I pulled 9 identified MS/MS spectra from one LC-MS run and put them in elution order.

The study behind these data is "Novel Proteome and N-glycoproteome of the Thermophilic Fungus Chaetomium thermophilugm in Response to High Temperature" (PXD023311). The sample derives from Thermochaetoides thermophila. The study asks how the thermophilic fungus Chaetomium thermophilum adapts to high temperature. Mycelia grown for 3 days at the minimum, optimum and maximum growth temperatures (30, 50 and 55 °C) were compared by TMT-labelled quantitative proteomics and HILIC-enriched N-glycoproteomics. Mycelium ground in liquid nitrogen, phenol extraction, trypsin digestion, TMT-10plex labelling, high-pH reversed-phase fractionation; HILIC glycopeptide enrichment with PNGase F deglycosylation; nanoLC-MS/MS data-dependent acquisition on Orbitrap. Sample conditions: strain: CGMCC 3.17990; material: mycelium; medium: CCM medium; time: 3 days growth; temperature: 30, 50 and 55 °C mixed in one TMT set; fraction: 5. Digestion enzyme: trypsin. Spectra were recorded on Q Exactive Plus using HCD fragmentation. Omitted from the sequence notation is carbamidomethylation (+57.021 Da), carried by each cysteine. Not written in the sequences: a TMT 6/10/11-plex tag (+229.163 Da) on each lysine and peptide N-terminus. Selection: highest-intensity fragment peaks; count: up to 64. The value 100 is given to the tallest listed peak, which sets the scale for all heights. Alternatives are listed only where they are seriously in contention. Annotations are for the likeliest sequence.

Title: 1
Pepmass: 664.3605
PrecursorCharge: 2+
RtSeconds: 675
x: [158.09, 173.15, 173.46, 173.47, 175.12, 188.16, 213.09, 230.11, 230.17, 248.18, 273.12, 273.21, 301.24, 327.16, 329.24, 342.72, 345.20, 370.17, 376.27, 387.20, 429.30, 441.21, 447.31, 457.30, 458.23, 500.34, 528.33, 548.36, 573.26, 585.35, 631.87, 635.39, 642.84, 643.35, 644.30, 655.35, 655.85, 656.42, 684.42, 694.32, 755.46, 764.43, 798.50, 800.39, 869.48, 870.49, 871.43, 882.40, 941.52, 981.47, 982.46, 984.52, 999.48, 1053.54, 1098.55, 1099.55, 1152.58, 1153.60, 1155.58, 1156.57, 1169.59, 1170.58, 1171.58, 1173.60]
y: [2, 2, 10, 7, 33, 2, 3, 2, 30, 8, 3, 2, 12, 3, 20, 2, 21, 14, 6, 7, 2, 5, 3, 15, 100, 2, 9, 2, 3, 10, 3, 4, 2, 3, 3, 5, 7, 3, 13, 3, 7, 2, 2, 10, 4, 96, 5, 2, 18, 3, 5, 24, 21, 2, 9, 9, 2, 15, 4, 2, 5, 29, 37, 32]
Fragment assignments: y(1)-NH3 = 158.09, y(1) = 175.12, int. PD = 213.09, intact tag = 230.17, y(2)-NH3 = 273.12, a(1) = 301.24, b(1) = 329.24, y(3)-NH3 = 370.17, y(3) = 387.20, a(2) = 429.30, y(4)-NH3 = 441.21, b(2) = 457.30, y(4) = 458.23, a(3) = 500.34, b(3) = 528.33, y(5) = 573.26, b(4) = 585.35, y(6) = 644.30, parent-H2O^2 = 655.35, parent-NH3^2 = 655.85, a(5) = 656.42, b(5) = 684.42, b(6) = 755.46, y(8) = 800.39, b(7) = 870.49, y(9) = 871.43, b(8) = 941.52, y(10)-H2O = 981.47, y(10)-NH3 = 982.46, y(10) = 999.48, b(10) = 1153.60
ID: VQAGVADAPDR (0.99)

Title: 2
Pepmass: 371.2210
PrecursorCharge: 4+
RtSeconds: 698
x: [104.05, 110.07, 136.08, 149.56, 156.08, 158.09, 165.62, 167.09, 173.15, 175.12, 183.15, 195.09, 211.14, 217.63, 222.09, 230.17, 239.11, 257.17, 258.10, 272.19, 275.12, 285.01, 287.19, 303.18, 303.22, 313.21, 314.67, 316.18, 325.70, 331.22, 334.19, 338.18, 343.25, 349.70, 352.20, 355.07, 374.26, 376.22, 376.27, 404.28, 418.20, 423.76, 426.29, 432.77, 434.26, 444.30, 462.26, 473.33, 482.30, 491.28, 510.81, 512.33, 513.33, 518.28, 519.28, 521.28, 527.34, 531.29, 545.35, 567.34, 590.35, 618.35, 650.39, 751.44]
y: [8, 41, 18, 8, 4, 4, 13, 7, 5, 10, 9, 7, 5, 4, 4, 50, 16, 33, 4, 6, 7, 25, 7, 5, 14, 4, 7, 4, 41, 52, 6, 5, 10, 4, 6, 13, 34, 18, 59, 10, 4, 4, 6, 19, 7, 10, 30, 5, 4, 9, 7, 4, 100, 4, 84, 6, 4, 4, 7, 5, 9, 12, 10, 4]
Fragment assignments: Imm-M = 104.05, Imm-H = 110.07, intact tag = 230.17, int. TH = 239.11, y(2)^2 = 257.17, int. HH = 275.12, a(1) = 303.22, y(3)^2 = 325.70, b(1) = 331.22, int. LTH-H2O = 334.19, int. LTH = 352.20, y(4)^2 = 376.22, y(1) = 376.27, y(5)-H2O^2 = 423.76, y(5)^2 = 432.77, a(2) = 434.26, b(2) = 462.26, y(6)^2 = 482.30, a(3) = 491.28, y(7)^2 = 510.81, y(2) = 513.33, b(3) = 519.28, a(4) = 590.35, b(4) = 618.35, y(3) = 650.39, y(4) = 751.44
ID: TMGVLTHHK (0.99)

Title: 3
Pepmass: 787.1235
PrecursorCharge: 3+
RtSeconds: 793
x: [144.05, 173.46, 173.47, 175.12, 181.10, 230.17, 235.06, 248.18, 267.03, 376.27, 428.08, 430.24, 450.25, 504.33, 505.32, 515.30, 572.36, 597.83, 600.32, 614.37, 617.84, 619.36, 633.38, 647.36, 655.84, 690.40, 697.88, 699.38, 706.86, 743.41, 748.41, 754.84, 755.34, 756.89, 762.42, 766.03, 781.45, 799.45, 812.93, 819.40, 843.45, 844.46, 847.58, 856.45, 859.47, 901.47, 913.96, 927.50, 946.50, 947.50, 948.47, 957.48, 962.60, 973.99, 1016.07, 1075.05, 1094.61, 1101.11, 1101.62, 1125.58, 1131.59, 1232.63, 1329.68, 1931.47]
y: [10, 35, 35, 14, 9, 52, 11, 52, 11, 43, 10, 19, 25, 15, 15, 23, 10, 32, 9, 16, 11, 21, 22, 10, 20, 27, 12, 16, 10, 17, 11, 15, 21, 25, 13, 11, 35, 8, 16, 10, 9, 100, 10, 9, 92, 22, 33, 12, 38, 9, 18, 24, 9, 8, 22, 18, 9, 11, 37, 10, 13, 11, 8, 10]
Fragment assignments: intact tag = 230.17, y(1) = 376.27, b(4) = 572.36, b(11)^2 = 699.38, b(12)^2 = 756.89, parent-NH3^3 = 781.45, y(3) = 847.58, y(4) = 962.60, y(14)^2 = 1016.07
ID: VSGVIETNRPDDKNK (0.90)

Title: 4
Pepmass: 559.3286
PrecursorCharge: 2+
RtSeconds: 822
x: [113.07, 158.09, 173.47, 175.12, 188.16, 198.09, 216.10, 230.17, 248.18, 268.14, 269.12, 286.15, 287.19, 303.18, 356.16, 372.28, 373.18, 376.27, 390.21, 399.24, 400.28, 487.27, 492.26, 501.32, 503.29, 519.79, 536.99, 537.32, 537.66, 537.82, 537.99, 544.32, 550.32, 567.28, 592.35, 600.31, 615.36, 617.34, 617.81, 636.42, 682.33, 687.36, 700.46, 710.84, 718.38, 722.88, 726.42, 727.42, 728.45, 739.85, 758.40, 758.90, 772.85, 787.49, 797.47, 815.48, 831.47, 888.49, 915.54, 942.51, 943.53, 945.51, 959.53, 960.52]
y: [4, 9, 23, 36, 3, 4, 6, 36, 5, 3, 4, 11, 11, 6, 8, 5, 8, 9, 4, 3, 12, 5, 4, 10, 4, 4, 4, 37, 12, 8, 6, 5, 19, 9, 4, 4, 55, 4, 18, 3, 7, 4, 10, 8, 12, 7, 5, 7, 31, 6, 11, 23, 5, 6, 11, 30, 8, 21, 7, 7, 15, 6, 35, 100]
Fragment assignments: y(1)-NH3 = 158.09, y(1) = 175.12, intact tag = 230.17, y(2)-NH3 = 286.15, b(1) = 287.19, y(2) = 303.18, a(2) = 372.28, y(3)-NH3 = 373.18, y(3) = 390.21, b(2) = 400.28, b(3) = 501.32, y(4) = 503.29, parent-H2O^2 = 550.32, y(5)-NH3 = 600.31, b(4) = 615.36, y(5) = 617.34, a(5) = 700.46, y(6) = 718.38, b(5) = 728.45, a(6) = 787.49, b(6)-H2O = 797.47, b(6) = 815.48, y(7) = 831.47, a(7) = 915.54, b(7) = 943.53
ID: GLTNLSQR (0.99)

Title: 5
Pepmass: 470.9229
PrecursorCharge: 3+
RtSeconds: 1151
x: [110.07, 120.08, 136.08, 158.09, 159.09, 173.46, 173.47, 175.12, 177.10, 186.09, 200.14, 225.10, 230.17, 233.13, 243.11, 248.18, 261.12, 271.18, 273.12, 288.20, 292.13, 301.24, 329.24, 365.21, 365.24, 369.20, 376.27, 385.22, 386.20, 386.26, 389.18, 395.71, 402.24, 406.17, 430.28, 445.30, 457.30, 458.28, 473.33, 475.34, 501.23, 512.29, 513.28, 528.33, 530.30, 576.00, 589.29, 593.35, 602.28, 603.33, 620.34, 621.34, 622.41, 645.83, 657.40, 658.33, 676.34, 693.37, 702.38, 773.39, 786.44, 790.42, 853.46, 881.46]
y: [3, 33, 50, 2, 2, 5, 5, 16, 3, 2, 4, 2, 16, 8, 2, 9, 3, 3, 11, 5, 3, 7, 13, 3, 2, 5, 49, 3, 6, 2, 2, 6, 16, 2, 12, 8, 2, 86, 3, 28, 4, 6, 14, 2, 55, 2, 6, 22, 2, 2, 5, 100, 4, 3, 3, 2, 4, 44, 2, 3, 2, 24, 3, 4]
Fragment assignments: Imm-Y = 136.08, y(1)-NH3 = 158.09, y(1) = 175.12, intact tag = 230.17, int. YP-CO = 233.13, int. QN = 243.11, int. YP = 261.12, y(2)-NH3 = 271.18, y(2) = 288.20, int. YQ = 292.13, a(1) = 301.24, b(1) = 329.24, y(3)-NH3 = 385.22, int. PYQ = 389.18, y(6)^2 = 395.71, y(3) = 402.24, int. YQN = 406.17, a(2) = 430.28, b(2) = 458.28, y(4)-H2O = 512.29, y(4)-NH3 = 513.28, y(4) = 530.30, a(3) = 593.35, b(3)-H2O = 603.33, b(3) = 621.34, y(5)-NH3 = 676.34, y(5) = 693.37, y(6)-NH3 = 773.39, y(6) = 790.42, a(5) = 853.46, b(5) = 881.46
ID: VEYPYQNIR (0.99)

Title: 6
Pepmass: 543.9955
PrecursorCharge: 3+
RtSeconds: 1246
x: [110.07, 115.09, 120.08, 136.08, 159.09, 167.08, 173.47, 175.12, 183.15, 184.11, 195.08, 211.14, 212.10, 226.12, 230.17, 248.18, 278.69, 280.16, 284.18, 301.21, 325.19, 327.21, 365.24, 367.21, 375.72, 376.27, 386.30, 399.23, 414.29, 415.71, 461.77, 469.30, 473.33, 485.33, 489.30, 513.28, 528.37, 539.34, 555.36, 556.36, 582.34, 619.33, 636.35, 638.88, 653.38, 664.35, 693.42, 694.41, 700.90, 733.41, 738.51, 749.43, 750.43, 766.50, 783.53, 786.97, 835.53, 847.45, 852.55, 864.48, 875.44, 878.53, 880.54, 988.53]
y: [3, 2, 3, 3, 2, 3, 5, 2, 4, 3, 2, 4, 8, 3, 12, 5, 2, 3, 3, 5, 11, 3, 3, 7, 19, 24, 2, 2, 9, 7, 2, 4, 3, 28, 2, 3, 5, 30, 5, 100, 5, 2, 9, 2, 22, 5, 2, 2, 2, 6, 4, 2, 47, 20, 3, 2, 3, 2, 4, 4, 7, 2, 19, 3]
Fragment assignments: Imm-Y = 136.08, int. PL-CO = 183.15, int. NP-CO = 184.11, int. PL = 211.14, int. NP = 212.10, intact tag = 230.17, b(1) = 301.21, int. PLN = 325.19, y(4)-NH3^2 = 367.21, y(4)^2 = 375.72, y(1) = 376.27, a(2) = 386.30, b(2) = 414.29, b(3) = 485.33, a(4) = 528.37, y(2) = 539.34, b(4) = 556.36, y(3)-NH3 = 636.35, y(3) = 653.38, y(4)-NH3 = 733.41, a(6) = 738.51, y(4) = 750.43, b(6) = 766.50, y(5)-NH3 = 847.45, a(7) = 852.55, y(5) = 864.48, b(7) = 880.54
ID: AIAAPLNPNYK (0.99)

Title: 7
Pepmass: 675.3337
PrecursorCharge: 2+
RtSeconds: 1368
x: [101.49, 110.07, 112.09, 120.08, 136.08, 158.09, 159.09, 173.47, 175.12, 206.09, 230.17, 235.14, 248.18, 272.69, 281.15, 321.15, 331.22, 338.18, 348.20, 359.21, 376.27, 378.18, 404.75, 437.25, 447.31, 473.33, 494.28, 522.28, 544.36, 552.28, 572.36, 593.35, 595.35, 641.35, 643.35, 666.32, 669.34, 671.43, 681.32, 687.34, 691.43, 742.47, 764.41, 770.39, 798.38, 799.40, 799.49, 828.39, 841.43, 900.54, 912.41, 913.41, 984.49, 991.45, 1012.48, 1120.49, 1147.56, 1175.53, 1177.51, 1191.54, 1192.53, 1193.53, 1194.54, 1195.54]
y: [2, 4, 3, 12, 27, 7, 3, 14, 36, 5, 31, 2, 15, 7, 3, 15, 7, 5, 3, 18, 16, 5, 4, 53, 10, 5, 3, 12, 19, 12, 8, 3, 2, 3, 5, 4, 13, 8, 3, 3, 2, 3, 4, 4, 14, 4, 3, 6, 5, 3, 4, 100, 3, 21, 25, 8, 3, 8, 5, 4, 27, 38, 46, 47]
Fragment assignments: Imm-R-NH3 = 112.09, Imm-F = 120.08, Imm-Y = 136.08, y(1)-NH3 = 158.09, y(1) = 175.12, intact tag = 230.17, y(2)-NH3 = 321.15, a(1) = 331.22, y(2) = 338.18, b(1) = 359.21, y(3) = 437.25, a(2) = 494.28, b(2) = 522.28, y(4) = 552.28, a(3) = 641.35, parent-H2O^2 = 666.32, b(3) = 669.34, y(5) = 681.32, a(4) = 770.39, b(4) = 798.38, y(6) = 828.39, b(5) = 913.41, a(6) = 984.49, y(7) = 991.45, b(6) = 1012.48
ID: EYFEDVYR (0.99)

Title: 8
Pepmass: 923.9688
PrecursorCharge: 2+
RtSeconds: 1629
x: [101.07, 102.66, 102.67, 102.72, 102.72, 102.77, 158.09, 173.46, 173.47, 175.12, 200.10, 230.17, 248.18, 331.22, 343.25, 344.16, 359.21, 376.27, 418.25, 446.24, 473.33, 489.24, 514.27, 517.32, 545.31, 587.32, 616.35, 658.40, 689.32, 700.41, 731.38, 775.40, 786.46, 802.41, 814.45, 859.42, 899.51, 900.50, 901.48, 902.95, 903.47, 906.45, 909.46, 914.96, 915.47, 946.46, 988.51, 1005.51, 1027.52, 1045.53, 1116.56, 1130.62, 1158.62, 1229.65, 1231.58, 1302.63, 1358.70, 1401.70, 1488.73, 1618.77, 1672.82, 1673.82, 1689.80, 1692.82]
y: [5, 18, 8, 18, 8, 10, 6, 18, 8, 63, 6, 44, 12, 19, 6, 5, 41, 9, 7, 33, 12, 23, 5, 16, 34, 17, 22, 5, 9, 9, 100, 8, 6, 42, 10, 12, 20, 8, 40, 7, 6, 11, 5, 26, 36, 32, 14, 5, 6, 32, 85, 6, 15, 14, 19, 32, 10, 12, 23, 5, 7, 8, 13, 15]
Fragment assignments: Imm-Q = 101.07, y(1)-NH3 = 158.09, y(1) = 175.12, int. QA = 200.10, intact tag = 230.17, a(1) = 331.22, y(3)-NH3 = 344.16, b(1) = 359.21, a(2) = 418.25, b(2) = 446.24, y(4) = 489.24, y(10)-H2O^2 = 514.27, a(3) = 517.32, b(3) = 545.31, b(4) = 616.35, y(6) = 689.32, b(5) = 731.38, b(6) = 802.41, y(8) = 859.42, b(7) = 901.48, parent-H2O^2 = 914.96, parent-H2O^2+i = 915.47, y(9) = 946.46, b(8) = 988.51, b(9)-H2O = 1027.52, b(9) = 1045.53, y(11) = 1116.56, a(10) = 1130.62, b(10) = 1158.62, b(11) = 1229.65, y(12) = 1231.58, y(13) = 1302.63, b(12) = 1358.70, y(14) = 1401.70, y(15) = 1488.73, b(15) = 1672.82, b(15)+i = 1673.82
ID: ESVADAVSGLAEQADR (0.99)

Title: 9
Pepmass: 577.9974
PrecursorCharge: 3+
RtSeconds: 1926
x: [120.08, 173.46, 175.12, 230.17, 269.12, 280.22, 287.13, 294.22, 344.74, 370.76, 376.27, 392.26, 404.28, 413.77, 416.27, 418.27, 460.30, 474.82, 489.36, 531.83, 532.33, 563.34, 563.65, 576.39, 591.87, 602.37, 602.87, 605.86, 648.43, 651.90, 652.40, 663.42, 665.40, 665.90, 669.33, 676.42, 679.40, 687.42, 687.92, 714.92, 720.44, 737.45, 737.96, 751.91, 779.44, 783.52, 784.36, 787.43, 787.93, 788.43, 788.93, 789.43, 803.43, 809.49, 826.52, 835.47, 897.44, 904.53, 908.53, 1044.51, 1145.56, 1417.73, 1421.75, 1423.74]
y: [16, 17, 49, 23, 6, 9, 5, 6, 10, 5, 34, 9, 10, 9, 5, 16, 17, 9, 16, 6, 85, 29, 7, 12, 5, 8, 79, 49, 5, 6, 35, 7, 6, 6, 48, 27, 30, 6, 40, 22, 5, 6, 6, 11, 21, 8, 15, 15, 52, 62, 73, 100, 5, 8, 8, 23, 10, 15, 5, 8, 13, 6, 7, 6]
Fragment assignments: Imm-F = 120.08, y(1) = 175.12, intact tag = 230.17, y(2)-NH3 = 287.13, b(1)^2 = 294.22, b(2)^2 = 344.74, b(3)^2 = 418.27, b(4)^2 = 474.82, b(5)^2 = 532.33, b(6)^2 = 605.86, y(5) = 669.33, b(7)^2 = 679.40, b(8)^2 = 714.92, b(9)^2 = 779.44, y(6) = 784.36, y(7) = 897.44, y(8) = 1044.51, y(9) = 1145.56
ID: KTFLDFFAER (0.99)